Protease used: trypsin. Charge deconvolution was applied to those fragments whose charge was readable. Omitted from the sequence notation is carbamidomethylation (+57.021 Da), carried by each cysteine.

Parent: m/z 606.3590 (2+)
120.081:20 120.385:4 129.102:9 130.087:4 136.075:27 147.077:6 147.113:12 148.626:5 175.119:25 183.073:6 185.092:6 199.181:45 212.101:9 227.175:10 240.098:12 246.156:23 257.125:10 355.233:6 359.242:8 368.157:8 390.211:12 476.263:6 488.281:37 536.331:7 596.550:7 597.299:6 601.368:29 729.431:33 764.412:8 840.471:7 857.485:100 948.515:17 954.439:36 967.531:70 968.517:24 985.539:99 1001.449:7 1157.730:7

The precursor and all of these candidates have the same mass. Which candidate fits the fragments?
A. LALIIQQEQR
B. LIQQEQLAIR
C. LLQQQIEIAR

It is C, LLQQQIEIAR.

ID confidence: 99%
Peak assignments:
m/z 175.119: y1
m/z 199.181: a2
m/z 227.175: b2
m/z 246.156: y2
m/z 257.125: int. QQ
m/z 355.233: b3
m/z 359.242: y3
m/z 488.281: y4
m/z 601.368: y5
m/z 729.431: y6
m/z 857.485: y7
m/z 967.531: y8-H2O
m/z 968.517: y8-NH3
m/z 985.539: y8